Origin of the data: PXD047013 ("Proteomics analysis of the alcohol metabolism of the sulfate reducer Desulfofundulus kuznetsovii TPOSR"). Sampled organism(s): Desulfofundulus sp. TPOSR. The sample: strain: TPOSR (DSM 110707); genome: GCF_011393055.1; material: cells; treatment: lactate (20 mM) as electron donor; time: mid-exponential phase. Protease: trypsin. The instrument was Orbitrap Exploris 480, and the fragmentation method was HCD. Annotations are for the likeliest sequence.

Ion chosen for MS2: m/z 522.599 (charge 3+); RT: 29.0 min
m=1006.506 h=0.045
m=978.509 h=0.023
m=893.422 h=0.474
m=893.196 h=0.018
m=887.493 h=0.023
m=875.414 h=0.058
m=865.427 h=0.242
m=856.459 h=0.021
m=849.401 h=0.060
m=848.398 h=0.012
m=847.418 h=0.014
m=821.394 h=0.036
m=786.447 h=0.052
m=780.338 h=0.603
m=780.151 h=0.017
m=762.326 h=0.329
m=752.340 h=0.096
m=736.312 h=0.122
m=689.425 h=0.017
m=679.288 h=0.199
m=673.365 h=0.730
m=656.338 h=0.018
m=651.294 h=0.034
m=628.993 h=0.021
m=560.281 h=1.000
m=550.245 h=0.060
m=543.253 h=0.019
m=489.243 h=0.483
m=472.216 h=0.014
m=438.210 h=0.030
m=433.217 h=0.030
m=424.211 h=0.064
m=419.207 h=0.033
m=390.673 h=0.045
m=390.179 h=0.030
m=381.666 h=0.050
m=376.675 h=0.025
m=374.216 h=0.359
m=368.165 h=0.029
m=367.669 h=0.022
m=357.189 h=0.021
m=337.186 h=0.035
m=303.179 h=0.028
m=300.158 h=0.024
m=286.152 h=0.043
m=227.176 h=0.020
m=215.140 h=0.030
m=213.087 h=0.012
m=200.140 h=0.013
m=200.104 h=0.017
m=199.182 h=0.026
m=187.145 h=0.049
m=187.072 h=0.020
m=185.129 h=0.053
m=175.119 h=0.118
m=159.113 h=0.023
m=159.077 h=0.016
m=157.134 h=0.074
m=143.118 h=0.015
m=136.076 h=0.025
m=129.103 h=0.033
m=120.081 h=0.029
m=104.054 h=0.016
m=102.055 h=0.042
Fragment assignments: y1 +R 175.119, y2 +Q 303.179, y3 +A 374.216, y4 +D 489.243, y5 +A 560.281, y6 +L 673.365, y6²⁺ 337.186, y7 +I 786.447, y8 +T 887.493, b3 +FRD 419.207, b4 +M 550.245, b5 +E 679.288, b6 +T 780.338, b6²⁺ 390.673, b7 +I 893.422, b8 +L 1006.506, y2-NH3 286.152, y3-NH3 357.189, y4-NH3 472.216, y5-NH3 543.253, y6-NH3 656.338, b6-H2O 762.326, b6-H2O²⁺ 381.666, b7-H2O 875.414, b7-H2O²⁺ 438.210, a5 651.294, a6 752.340, a7 865.427, a8 978.509, int LA-CO 157.134, int AD-CO 159.077, int LA 185.129, int AD 187.072, int TI-CO 187.145, int IL-CO 199.182, int AQ 200.104, int TI 215.140, int IL 227.176, int LAD 300.158, imm. E 102.055, imm. M 104.054, imm. F 120.081
Candidate sequences:
* FRDMETILADAQR (99%)
PTMs: none
Formula: C66H108N20O22S
Calculated monoisotopic mass: 1564.7668 Da
Share of listed intensity explained: 90%
Backbone bonds with an ion: 10 of 12
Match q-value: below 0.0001
Neutral mass: 1564.775 Da
Order taken from the database: F1-D3